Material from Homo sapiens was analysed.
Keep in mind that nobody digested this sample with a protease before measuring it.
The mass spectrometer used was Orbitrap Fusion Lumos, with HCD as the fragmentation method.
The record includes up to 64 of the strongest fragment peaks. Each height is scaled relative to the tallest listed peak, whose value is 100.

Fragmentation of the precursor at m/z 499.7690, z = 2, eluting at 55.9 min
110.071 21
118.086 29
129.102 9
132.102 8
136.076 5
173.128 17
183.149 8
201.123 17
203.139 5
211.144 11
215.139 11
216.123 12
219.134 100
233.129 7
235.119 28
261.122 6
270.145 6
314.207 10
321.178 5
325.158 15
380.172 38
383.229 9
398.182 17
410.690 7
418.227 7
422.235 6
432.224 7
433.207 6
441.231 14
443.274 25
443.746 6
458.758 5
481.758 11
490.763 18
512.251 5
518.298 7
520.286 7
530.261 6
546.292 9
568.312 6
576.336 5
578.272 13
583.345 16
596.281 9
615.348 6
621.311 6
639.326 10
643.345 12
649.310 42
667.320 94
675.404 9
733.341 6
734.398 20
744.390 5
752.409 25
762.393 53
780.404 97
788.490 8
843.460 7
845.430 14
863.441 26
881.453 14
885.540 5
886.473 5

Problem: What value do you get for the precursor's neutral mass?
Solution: M = (m/z − 1.00728) × 2 = 997.523 Da.

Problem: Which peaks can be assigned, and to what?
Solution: 118.086 (y1) | 219.134 (y2) | 235.119 (b2) | 398.182 (b3) | 596.281 (b5) | 667.320 (b6) | 780.404 (b7) | 881.453 (b8) | 441.231 (b8++) | 201.123 (y2-H2O) | 314.207 (y3-H2O) | 583.345 (y6-H2O) | 843.460 (y8-H2O) | 380.172 (b3-H2O) | 578.272 (b5-H2O) | 649.310 (b6-H2O) | 325.158 (b6-H2O++) | 762.393 (b7-H2O) | 863.441 (b8-H2O) | 432.224 (b8-H2O++) | 639.326 (a6) | 752.409 (a7) | 490.763 (precursor-H2O++) | 215.139 (internal-LT) | 233.129 (internal-PY-CO) | 261.122 (internal-PY) | 270.145 (internal-PTA) | 383.229 (internal-PTAL) | 433.207 (internal-YPTA) | 530.261 (internal-PYPTA) | 643.345 (internal-PYPTAL) | 110.071 (immonium H) | 136.076 (immonium Y)

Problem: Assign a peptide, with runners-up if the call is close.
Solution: HPYPTALTV - 99%

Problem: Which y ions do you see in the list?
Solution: y1 and y2.

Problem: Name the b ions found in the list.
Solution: b2, b3, b5, b6, b7 and b8.

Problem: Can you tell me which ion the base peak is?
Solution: Ion: y2. m/z: 219.134. Corresponds to the last 2 residues (TV), charge 1+.

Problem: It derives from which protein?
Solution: Transcription factor 7-like 2 (TCF7L2, Q9NQB0), residues 278 to 286.